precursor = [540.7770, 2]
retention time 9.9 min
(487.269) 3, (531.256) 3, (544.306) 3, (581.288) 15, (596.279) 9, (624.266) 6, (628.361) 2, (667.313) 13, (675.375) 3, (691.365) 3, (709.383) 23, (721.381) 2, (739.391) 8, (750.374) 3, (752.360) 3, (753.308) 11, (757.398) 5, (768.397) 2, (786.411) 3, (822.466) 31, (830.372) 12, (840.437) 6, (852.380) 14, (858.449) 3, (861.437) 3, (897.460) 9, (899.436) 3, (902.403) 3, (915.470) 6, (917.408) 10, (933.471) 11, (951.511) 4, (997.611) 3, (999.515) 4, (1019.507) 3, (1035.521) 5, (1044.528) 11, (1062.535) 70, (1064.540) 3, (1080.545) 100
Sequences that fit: {"EEIKKETGF": "secure"}
Modifications: none
Monoisotopic mass: 1079.5499 Da
Matched intensity: 50%
Bond coverage: 8 of 8
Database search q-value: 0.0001
Protein: Calcineurin B homologous protein 1 (CHP1, Q99653)
Protein positions: 15-23
Protein's organism: Homo sapiens
Residues the ladder does not order: none
Ions assigned:
| m/z | ion |
|---|---|
| 581.288 | y5 |
| 628.361 | b5 |
| 691.365 | y6-H2O |
| 709.383 | y6 |
| 739.391 | b6-H2O |
| 757.398 | b6 |
| 822.466 | y7 |
| 840.437 | b7-H2O |
| 858.449 | b7 |
| 897.460 | b8-H2O |
| 915.470 | b8 |
| 951.511 | y8 |
| 1080.545 | precursor |

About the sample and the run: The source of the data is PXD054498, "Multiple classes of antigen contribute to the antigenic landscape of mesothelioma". Organism(s): Homo sapiens. Conditions of this sample: material: pleural effusion cells; clinical group: epithelioid malignant pleural mesothelioma; extract: HLA class I peptides (W6/32 immunoprecipitation). The spectra come from peptides that were not subjected to protease digestion. MS/MS acquired on Bruker Daltonics timsTOF series.